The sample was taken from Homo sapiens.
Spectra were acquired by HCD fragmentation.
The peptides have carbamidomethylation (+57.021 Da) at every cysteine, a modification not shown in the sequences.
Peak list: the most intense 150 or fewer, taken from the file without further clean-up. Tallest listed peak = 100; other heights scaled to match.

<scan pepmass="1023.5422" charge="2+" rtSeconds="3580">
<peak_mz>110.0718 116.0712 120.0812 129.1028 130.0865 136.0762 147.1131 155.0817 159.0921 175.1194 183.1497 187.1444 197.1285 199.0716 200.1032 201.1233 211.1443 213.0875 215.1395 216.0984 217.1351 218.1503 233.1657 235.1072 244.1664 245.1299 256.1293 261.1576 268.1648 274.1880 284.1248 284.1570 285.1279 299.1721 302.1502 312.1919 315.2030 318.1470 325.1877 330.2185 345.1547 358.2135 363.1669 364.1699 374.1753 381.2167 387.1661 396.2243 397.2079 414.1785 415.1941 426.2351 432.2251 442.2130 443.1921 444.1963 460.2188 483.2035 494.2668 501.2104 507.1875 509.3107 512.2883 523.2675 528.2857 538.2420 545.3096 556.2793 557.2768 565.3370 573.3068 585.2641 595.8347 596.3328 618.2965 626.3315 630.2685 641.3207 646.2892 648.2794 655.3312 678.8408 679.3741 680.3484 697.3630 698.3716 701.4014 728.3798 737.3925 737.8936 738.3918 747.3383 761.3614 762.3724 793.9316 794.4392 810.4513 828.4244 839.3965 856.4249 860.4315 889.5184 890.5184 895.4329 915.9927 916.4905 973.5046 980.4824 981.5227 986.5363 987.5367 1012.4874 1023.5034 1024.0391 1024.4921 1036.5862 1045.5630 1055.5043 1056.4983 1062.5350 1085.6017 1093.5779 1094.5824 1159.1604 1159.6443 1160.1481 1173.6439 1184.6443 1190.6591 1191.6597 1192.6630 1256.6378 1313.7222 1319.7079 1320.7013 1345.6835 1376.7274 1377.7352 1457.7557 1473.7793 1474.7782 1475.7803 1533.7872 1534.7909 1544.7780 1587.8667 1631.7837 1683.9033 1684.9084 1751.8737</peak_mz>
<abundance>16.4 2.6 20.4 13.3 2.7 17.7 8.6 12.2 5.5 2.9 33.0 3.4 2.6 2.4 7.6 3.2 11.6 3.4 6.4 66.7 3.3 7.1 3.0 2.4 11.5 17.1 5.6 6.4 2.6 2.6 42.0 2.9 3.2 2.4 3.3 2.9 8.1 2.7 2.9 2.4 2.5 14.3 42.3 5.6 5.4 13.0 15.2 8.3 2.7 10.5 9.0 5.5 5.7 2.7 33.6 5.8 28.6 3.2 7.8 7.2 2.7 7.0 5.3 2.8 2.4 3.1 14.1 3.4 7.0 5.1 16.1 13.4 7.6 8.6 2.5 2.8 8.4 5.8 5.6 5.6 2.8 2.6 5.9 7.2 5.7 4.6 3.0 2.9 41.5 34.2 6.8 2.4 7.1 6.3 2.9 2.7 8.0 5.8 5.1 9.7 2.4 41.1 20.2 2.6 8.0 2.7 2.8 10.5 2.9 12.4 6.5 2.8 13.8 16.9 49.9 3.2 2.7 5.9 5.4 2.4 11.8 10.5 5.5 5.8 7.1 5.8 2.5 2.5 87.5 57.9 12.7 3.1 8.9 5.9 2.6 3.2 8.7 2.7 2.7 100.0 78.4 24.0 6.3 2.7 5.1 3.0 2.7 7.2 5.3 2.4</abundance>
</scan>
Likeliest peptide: TNFPIPGEPGFPLNAIYAK
Reliability: near certain, 99%
Theoretical neutral mass: 2045.0622 Da
Cleavages seen: 14 of 18
Taxon: Homo sapiens
Observed mass: 2045.070 Da
Residues whose order the peaks leave open: T1-N2, P9-G10, P12-L13, A15-I16
Peak assignments: 120.0812: imm(F); 129.1028: y1-H2O; 130.0865: y1-NH3; 136.0762: imm(Y); 147.1131: y1; 155.0817: int. PG; 183.1497: int. PI-CO; 199.0716: b2-NH3; 201.1233: y2-NH3; 211.1443: int. PI; 216.0984: b2; 217.1351: int. FP-CO; 218.1503: y2; 235.1072: int. YA; 245.1299: int. FP; 268.1648: int. IPG; 284.1248: int. PGE; 285.1279: int. PGE M+1; 299.1721: int. LNA; 302.1502: int. PGF; 325.1877: int. PLN; 345.1547: b3-H2O; 358.2135: int. FPI; 363.1669: b3; 364.1699: b3 M+1; 381.2167: y3; 396.2243: int. PLNA; 397.2079: int. IPGE; 432.2251: a4; 442.2130: b4-H2O; 443.1921: b4-NH3; 444.1963: b4-NH3 M+1; 460.2188: b4; 509.3107: int. PLNAI; 512.2883: int. PGFPL; 545.3096: a5; 556.2793: b5-NH3; 565.3370: y5; 573.3068: b5; 585.2641: int. PGEPGF; 595.8347: y11++; 596.3328: y11++ M+1; 626.3315: int. PGFPLN; 679.3741: y6; 680.3484: y13-NH3++; 728.3798: y14-H2O++; 737.3925: y14++; 737.8936: y14++ M+1; 738.3918: y14++ M+2; 793.9316: y15++; 794.4392: y15++ M+1; 828.4244: a8; 839.3965: b8-NH3; 856.4249: b8; 889.5184: y8; 890.5184: y8 M+1; 915.9927: y17++; 916.4905: y17++ M+1; 1036.5862: y9; 1173.6439: y11-NH3; 1190.6591: y11; 1191.6597: y11 M+1; 1192.6630: y11 M+2; 1319.7079: y12; 1320.7013: y12 M+1; 1376.7274: y13; 1377.7352: y13 M+1; 1473.7793: y14; 1474.7782: y14 M+1; 1475.7803: y14 M+2; 1683.9033: y16; 1684.9084: y16 M+1